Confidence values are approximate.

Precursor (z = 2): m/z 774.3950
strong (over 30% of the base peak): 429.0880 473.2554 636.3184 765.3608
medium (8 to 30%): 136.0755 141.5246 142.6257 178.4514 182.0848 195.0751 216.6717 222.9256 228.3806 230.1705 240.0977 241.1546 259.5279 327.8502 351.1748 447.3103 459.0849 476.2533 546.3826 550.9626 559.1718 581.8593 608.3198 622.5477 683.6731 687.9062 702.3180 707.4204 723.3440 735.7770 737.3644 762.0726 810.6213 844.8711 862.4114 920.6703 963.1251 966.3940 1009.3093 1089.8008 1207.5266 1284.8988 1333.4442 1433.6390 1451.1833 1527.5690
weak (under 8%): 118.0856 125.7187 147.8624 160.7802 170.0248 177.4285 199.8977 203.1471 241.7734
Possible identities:
1) (tmt)-ADGYEPPIQETV (90%)
Mods: a TMT 6/10/11-plex tag on the N-terminus
Elemental formula: C66[13C]4H107N14[15N]O24
Theoretical neutral mass: 1546.7718 Da
Mass error: +2.4 ppm
Backbone bonds with an ion: 5 of 11
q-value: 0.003
Taxon: Cyprinodon variegatus
Residues the ladder does not order: A1-G3, P7-T11
Peak assignments: 118.09 -> y1 | 136.08 -> immonium Y | 230.17 -> whole tag | 473.26 -> b3 | 608.32 -> a4 | 636.32 -> b4 | 737.36 -> a5 | 765.36 -> b5 | 862.41 -> b6

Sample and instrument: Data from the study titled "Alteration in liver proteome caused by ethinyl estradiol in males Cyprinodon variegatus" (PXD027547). Species of origin: Cyprinodon variegatus. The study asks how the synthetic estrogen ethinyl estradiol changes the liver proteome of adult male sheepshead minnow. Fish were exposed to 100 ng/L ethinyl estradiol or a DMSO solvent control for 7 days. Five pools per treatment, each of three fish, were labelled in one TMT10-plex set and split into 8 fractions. Digested with trypsin. These spectra were measured on LTQ Orbitrap Elite.